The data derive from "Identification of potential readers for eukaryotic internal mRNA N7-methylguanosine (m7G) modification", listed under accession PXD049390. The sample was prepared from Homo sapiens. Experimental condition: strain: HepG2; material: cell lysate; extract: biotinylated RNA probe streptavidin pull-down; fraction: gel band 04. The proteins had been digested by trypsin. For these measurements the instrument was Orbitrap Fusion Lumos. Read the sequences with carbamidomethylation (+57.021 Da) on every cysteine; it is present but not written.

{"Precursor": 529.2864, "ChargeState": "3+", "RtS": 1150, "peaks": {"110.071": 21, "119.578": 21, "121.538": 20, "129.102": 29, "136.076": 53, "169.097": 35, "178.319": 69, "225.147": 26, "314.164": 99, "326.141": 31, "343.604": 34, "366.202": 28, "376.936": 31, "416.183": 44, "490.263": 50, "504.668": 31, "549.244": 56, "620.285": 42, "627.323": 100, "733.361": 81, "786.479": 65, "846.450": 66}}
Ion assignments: imm H at 110.071, imm Y at 136.076, y_5++ at 314.164, y_4 at 490.263, b_4 at 549.244, b_5 at 620.285, y_5 at 627.323, b_6 at 733.361, b_7 at 846.450
Putative peptide: RYNDALLIHDTVR
Est. probability: 0.99
PTMs: none; Calculated mass: 1584.8372 Da; Mass error: +0.1 ppm; Share of listed intensity explained: 55%; Bonds covered: 6 of 12; Source protein: ATP-dependent RNA helicase DHX58 (DHX58, Q96C10); Location: 286-298; Observed mass: 1584.837 Da